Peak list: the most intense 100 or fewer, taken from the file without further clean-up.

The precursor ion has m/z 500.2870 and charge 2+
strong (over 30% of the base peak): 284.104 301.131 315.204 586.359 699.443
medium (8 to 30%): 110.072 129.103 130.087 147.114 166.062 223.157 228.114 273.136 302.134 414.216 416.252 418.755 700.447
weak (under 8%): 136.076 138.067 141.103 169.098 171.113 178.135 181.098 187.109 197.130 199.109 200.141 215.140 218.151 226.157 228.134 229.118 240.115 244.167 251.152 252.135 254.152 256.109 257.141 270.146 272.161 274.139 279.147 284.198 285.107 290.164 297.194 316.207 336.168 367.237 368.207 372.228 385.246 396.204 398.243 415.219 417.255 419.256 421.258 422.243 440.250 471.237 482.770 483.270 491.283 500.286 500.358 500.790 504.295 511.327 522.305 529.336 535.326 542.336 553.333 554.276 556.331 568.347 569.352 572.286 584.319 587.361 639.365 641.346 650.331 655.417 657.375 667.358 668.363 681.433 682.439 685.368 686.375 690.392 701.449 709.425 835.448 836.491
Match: YHIGLTPAK
Estimated confidence: 0.99
Competing matches: n/a
PTMs: none
Calculated monoisotopic mass: 998.5549 Da
Precursor error: +4.5 ppm
Backbone bonds with an ion: 8 of 8
Protein match: CCR4-NOT transcription complex subunit 11 (CNOT11, Q9UKZ1)
Neutral mass: 998.559 Da
Order not shown by the fragments: none
Marked peaks:
147.114 y1
218.151 y2
315.204 y3
416.252 y4
529.336 y5
586.359 y6
699.443 y7
418.755 y8²⁺
301.131 b2
414.216 b3
471.237 b4
584.319 b5
685.368 b6
129.103 y1-H2O
130.087 y1-NH3
200.141 y2-H2O
297.194 y3-H2O
398.243 y4-H2O
511.327 y5-H2O
568.347 y6-H2O
681.433 y7-H2O
396.204 b3-H2O
667.358 b6-H2O
835.448 b8-H2O
273.136 a2
556.331 a5
657.375 a6
491.283 parent-H2O²⁺
500.286 parent²⁺
141.103 int PA-CO
169.098 int PA
171.113 int IG
181.098 int TP-H2O
197.130 int LT-H2O
199.109 int TP
215.140 int LT
223.157 int HI-CO
251.152 int HI
252.135 int TPA-H2O
254.152 int GLT-H2O
270.146 int TPA
272.161 int GLT
284.198 int IGL
385.246 int IGLT
421.258 int HIGL
110.072 imm(H)
136.076 imm(Y)
274.139 a2 iso1
302.134 b2 iso1
316.207 y3 iso1
415.219 b3 iso1
417.255 y4 iso1
419.256 y8²⁺ iso1
500.790 parent²⁺ iso1
569.352 y6-H2O iso1
587.361 y6 iso1
668.363 b6-H2O iso1
682.439 y7-H2O iso1
686.375 b6 iso1
700.447 y7 iso1
701.449 y7 iso2

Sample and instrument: The sample is from Homo sapiens. Note that fragmentation was by HCD.